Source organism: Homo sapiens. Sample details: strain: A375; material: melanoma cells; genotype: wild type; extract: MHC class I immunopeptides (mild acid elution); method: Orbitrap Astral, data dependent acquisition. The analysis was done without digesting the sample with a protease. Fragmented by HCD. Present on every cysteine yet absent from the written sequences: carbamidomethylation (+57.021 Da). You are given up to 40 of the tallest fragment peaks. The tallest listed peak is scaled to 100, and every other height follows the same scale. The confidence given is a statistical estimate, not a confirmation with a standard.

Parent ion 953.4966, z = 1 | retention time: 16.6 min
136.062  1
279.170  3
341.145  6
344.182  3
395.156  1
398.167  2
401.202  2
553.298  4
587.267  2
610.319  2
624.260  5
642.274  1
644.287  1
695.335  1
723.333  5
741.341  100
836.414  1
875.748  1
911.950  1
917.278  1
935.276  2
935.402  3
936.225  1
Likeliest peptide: LVPGGEGPEV
Certainty: 99%
Modified residues: none
Mass error: +2.9 ppm
Matched intensity: 86%
Bond coverage: 6 of 9
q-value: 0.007
Protein: U6 snRNA-associated Sm-like protein LSm5 (LSM5, Q9Y4Y9)
Species: Homo sapiens
Observed mass: 952.489 Da
Stretches of unproven order: L1-V2, G5-E6, P8-E9
Ions assigned: y8 741.34; internal PGGE 341.15; y8-18 723.33; b6 553.30; y3 344.18; y4 401.20; internal PGGEG 398.17; y6 587.27; b7 610.32; b9 836.41; y7 644.29